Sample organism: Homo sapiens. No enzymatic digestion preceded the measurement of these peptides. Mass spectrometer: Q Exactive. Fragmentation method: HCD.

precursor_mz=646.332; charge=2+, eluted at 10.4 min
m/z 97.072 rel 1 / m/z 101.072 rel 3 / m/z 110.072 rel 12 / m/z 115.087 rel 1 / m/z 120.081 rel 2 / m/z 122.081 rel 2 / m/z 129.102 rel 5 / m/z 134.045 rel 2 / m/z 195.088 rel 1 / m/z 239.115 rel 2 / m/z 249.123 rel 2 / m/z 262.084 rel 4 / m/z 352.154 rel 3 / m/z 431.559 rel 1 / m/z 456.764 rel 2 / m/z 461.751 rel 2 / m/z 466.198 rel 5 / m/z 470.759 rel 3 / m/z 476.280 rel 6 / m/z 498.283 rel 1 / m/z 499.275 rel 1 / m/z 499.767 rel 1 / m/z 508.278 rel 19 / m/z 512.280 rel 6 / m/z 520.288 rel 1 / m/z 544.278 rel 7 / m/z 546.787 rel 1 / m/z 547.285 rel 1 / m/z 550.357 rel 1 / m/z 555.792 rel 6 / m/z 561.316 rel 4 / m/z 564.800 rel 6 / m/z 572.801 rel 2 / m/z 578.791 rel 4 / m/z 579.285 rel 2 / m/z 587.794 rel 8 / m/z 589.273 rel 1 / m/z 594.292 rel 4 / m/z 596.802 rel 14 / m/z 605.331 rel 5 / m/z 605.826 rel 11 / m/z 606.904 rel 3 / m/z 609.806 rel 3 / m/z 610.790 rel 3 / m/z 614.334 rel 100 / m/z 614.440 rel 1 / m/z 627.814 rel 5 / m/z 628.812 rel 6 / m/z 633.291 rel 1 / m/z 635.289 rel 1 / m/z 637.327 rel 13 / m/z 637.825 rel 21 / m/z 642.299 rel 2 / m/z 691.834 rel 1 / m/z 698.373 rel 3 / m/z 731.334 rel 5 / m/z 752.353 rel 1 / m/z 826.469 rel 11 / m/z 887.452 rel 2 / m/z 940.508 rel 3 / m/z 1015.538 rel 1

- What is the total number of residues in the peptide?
  10 residues in total.

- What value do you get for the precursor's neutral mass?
  First m/z − 1.00728, then × 2: 1290.649 Da.

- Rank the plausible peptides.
  1. FEKRHKNM[Oxidation]SV: 99%

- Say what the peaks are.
  352.154 (y(3)); 466.198 (y(4)); 594.292 (y(5)); 887.452 (y(7)); 1015.538 (y(8)); 508.278 (y(8)++); 572.801 (y(9)++); 561.316 (b(4)); 698.373 (b(5)); 826.469 (b(6)); 940.508 (b(7)); 470.759 (b(7)++); 544.278 (b(8)++); 587.794 (b(9)++); 476.280 (y(8)-CH4SO++); 499.275 (y(8)-H2O++); 499.767 (y(8)-NH3++); 461.751 (b(7)-H2O++); 578.791 (b(9)-H2O++); 579.285 (b(9)-NH3++); 249.123 (a(2)); 614.334 (prec-CH4SO++); 637.327 (prec-H2O++); 637.825 (prec-NH3++); 550.357 (internal-KRHK); 110.072 (imm(H)); 120.081 (imm(F))